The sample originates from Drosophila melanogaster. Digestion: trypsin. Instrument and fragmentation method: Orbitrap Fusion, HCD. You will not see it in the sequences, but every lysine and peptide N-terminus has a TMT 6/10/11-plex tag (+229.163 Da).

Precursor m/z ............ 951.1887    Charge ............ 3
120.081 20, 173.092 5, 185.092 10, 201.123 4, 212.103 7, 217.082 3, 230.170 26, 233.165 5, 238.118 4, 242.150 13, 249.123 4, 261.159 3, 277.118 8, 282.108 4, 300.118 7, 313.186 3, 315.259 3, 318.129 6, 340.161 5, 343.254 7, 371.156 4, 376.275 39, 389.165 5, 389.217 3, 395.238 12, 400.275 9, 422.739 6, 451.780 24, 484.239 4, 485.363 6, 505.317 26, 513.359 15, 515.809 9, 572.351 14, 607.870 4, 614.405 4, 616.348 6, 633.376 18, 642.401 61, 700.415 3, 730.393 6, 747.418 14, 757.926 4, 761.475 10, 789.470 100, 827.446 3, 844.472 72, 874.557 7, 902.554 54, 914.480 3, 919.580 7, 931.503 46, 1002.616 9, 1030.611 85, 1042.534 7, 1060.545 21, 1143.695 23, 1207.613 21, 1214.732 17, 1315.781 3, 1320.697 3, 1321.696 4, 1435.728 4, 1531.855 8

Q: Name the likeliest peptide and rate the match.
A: LGIEFLQLATTDIFESPNQEK [99%]

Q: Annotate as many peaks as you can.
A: y1 at 376.275, y2 at 505.317, y3 at 633.376, y4 at 747.418, y5 at 844.472, y5(2+) at 422.739, y6 at 931.503, y7 at 1060.545, y8 at 1207.613, y9 at 1320.697, y10 at 1435.728, b1 at 343.254, b2 at 400.275, b3 at 513.359, b4 at 642.401, b5 at 789.470, b6 at 902.554, b7 at 1030.611, b8 at 1143.695, b9 at 1214.732, b10 at 1315.781, b12 at 1531.855, y3-NH3 at 616.348, y4-NH3 at 730.393, y5-NH3 at 827.446, y6-NH3 at 914.480, y7-H2O at 1042.534, a1 at 315.259, a3 at 485.363, a4 at 614.405, a5 at 761.475, a6 at 874.557, a7 at 1002.616, int. AT at 173.092, int. SP at 185.092, int. PN at 212.103, int. TD at 217.082, int. FL-CO at 233.165, int. LQ at 242.150, int. EF-CO at 249.123, int. FL at 261.159, int. EF at 277.118, int. TTD-H2O at 300.118, int. QLA at 313.186, int. TTD at 318.129, int. PNQ at 340.161, int. ATTD at 389.165, int. FLQ at 389.217, imm. F at 120.081, whole tag at 230.170, y9 isotope at 1321.696

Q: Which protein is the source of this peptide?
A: Phosphatidylglycerophosphatase and protein-tyrosine phosphatase 1 (PTPMT1, Q86BN8), residues 84 to 104.

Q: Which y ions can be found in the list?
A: y1, y2, y3, y4, y5, y6, y7, y8, y9 and y10.

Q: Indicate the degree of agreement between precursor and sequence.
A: Calculation gives m/z 951.1880, hence an error of +0.8 ppm.